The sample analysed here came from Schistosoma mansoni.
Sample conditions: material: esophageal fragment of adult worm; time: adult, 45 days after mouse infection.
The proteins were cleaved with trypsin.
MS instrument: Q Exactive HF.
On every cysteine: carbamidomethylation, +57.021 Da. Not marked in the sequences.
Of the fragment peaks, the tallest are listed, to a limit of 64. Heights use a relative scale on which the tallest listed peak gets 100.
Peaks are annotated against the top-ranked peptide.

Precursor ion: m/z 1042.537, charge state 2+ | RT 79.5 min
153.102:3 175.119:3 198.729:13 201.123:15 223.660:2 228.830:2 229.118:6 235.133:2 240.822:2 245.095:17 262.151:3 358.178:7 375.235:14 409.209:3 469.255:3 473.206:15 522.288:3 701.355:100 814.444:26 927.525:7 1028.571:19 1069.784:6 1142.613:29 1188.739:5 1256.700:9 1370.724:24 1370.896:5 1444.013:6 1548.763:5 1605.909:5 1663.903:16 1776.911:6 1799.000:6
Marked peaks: 175.119 y1, 262.151 y2, 375.235 y3, 701.355 y6, 814.444 y7, 927.525 y8, 1028.571 y9, 1142.613 y10, 1370.724 y12, 229.118 b2, 1663.903 y15-CH4SO, 201.123 a2, 245.095 internal PM[+15.9949], 358.178 internal PM[+15.9949]L, 473.206 internal PM[+15.9949]LD
Peptide candidates: {"DIQPM[+15.9949]LDLNTLLPNDLSR": "99%"}
Molecular formula: C89H150N24O31S
Theoretical neutral mass: 2083.0620 Da
Share of listed intensity explained: 77%
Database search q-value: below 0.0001
Protein match: carbonic anhydrase (G4VP62)
Neutral mass: 2083.059 Da
Order not fixed by the main ion series: D1-I2, Q3-L6, D7-L8, P13-D15